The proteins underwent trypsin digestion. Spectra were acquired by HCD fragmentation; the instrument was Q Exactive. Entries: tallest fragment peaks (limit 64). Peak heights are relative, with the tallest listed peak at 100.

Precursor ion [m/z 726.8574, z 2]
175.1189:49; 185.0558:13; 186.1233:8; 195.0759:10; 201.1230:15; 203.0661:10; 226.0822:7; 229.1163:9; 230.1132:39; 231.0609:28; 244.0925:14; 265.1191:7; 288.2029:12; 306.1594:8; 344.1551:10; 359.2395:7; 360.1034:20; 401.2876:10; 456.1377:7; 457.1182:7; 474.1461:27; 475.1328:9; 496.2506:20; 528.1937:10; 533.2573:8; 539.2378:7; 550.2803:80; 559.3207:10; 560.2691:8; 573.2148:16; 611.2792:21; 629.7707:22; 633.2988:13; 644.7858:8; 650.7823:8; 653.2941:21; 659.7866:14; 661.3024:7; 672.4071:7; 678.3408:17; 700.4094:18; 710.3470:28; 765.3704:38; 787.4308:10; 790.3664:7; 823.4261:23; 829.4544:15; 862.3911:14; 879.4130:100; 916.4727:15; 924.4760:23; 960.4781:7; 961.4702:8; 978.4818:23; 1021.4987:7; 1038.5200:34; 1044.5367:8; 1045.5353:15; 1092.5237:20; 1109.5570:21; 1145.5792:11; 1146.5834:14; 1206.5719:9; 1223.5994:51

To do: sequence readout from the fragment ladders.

Precursor: m/z 726.8574; charge: 2+; neutral mass: 1451.700 Da.

Beginning at water plus a proton (19.018), read the y ions from the C-terminus:
y1 175.1189: +156.1011 = R
y? 496.2506: +321.1317 = unidentified residues
y? 611.2792: +115.0286 = D
y? 710.3470: +99.0678 = V
y? 823.4261: +113.0791 = L/I
y? 924.4760: +101.0499 = T
y? 1038.5200: +114.0440 = N
y? 1109.5570: +71.0370 = A
y? 1223.5994: +114.0424 = N
Last y ion to MH+: 229.11 = a gap, perhaps Q + T

The b series goes from the N-terminus, and its starting value is a proton (1.007):
b2 230.1132: +229.1059 = a gap, perhaps Q + T
b3 344.1551: +114.0419 = N

What the steps support is <229.1059>NANTLVD<321.1317>R; they leave the rest open. Each L may be isoleucine.

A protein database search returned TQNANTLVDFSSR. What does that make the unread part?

229.1059 = TQ (calculated 229.106)
321.1317 = FSS (calculated 321.132)
The whole peptide comes to 1451.700 Da, against 1451.700 measured.

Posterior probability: 99%
Peak labels: 175.1189 y1 | 230.1132 b2 | 344.1551 b3 | 496.2506 y4 | 611.2792 y5 | 710.3470 y6 | 823.4261 y7 | 924.4760 y8 | 1021.4987 y9-NH3 | 1038.5200 y9 | 1092.5237 y10-NH3 | 1109.5570 y10 | 1206.5719 y11-NH3 | 1223.5994 y11
Probable co-eluting peptide: DDENVNSQPFMR, charge 2, m/z 726.31; its peaks: 231.0609 b2 | 306.1594 y2 | 360.1034 b3 | 474.1461 b4 | 550.2803 y4 | 573.2148 b5 | 678.3408 y5 | 765.3704 y6 | 879.4130 y7 | 978.4818 y8